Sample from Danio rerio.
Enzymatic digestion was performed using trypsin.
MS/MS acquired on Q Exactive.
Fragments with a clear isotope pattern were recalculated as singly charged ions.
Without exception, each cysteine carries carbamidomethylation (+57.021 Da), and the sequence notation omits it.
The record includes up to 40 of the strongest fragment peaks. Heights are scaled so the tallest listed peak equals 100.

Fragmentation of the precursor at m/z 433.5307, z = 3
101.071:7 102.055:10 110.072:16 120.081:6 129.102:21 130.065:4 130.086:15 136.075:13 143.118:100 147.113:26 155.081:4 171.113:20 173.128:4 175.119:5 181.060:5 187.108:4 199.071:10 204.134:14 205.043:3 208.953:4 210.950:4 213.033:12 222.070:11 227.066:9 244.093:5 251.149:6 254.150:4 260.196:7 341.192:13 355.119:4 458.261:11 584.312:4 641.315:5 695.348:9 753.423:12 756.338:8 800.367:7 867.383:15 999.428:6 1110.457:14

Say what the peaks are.
101.071  imm(Q)
102.055  imm(E)
110.072  imm(H)
129.102  y1-H2O
130.086  y1-NH3
143.118  a2
147.113  y1
171.113  b2
187.108  y2-NH3
204.134  y2
244.093  DQ internal
341.192  y3
641.315  y5
756.338  y6
999.428  y8
1110.457  y9-H2O

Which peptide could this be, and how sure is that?
GIEDQDNWHGK
Estimated probability: 99%
Close rivals: none